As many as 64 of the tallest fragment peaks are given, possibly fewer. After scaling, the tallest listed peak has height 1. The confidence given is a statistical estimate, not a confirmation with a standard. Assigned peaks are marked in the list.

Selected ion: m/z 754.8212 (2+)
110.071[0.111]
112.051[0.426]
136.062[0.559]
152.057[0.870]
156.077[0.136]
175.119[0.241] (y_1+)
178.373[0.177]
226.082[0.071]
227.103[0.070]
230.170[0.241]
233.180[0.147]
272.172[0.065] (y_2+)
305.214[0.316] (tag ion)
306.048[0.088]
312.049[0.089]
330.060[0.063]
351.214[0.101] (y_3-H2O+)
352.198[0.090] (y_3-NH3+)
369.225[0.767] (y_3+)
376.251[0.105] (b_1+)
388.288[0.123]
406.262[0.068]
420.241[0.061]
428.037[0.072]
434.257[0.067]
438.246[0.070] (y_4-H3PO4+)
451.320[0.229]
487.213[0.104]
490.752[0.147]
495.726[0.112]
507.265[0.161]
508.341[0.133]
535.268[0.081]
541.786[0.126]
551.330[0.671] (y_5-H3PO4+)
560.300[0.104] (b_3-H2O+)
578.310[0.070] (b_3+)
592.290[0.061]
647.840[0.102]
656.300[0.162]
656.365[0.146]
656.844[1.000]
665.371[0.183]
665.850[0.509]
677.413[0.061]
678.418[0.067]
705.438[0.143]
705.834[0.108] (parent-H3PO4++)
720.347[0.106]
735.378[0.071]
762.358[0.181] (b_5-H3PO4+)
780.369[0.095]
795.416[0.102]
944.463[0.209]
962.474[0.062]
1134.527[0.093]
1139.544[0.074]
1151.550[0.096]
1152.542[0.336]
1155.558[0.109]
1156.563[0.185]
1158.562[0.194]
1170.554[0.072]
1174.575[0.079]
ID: (+304.21)-ASDS(+79.97)DLS(+79.97)PPR (prob. 95%); alternatively (+304.21)-AS(+79.97)DSDLS(+79.97)PPR (prob. 5%)
Calculated monoisotopic mass: 1507.6282 Da | Bonds covered: 5 of 9 | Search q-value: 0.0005

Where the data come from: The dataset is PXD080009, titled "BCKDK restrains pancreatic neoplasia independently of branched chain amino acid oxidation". Source species: Mus musculus. Recorded for this sample: material: pancreas tissue; extract: phosphopeptide enrichment (Fe-NTA). Peptides were produced with trypsin as the protease. Acquisition: HCD on Orbitrap Fusion Lumos.